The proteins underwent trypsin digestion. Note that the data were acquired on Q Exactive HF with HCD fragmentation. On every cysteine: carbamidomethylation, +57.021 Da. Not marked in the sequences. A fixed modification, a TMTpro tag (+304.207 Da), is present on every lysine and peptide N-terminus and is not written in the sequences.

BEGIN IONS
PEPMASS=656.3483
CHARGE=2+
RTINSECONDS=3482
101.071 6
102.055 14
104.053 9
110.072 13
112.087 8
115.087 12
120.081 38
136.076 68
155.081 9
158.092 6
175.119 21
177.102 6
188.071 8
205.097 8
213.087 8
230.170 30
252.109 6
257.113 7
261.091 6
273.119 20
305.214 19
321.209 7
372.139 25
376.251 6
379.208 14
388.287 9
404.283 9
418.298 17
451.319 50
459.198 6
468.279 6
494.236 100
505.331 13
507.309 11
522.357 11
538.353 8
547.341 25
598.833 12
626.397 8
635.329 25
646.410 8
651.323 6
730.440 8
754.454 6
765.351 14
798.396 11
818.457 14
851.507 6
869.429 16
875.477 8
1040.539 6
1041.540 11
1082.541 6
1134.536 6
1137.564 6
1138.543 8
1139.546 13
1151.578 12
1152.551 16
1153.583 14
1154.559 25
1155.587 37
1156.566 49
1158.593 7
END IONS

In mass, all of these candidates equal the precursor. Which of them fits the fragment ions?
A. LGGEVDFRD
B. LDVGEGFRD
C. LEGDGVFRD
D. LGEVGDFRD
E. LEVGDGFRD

The answer is E.

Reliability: secure, 98%
Fragment ions: [(102.055, "immonium E"), (112.087, "immonium R-NH3"), (120.081, "immonium F"), (273.119, "y2-NH3+"), (305.214, "whole tag"), (418.298, "b1+"), (494.236, "y4+"), (547.341, "b2+"), (646.410, "b3+"), (765.351, "y7+"), (818.457, "b5+"), (875.477, "b6+")]